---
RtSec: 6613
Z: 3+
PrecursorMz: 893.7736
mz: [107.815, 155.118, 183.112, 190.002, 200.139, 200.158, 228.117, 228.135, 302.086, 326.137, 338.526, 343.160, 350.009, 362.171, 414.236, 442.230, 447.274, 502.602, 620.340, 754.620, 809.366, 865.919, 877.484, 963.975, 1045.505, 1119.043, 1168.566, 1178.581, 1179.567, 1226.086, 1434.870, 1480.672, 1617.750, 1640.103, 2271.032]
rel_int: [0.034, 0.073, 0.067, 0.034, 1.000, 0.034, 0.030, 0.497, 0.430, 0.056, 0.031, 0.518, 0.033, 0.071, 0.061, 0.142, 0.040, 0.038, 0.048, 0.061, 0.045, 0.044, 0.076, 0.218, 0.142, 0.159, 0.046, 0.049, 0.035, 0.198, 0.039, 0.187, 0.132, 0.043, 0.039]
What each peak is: 620.340: y5 | 877.484: y8 +GTV | 1178.581: y11 +GED | 1480.672: y14 +GNM | 1617.750: y15 +H | 809.366: y15++ | 865.919: y16++ +I | 963.975: y18++ +PV | 1045.505: y19++ +Y | 1119.043: y20++ +F | 1168.566: y21++ +V | 1226.086: y22++ +D | 228.135: b2 +NI | 343.160: b3 +D | 442.230: b4 +V | 326.137: b3-NH3 | 200.139: a2 | 414.236: a4 | 362.171: internal DVF
Top hit: NIDVFYPVIHGNMGEDGTVQGLFR picked at isotope +1 [90%]
PTMs: none
Elemental formula: C120H180N32O36S
Stretches of unproven order: N1-I2, P7-V8, G11-M13, G14-D16, G17-V19, Q20-R24

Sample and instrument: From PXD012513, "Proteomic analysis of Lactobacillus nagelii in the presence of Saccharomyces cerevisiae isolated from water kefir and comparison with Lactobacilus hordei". Sample details: organism: Liquorilactobacillus hordei; strain: TMW 1.1822; material: whole culture cells; treatment: none (single culture); time: 10 hour; medium: water kefir medium. Proteolytic enzyme: trypsin. The mass spectrometer used was Q Exactive HF, with HCD as the fragmentation method.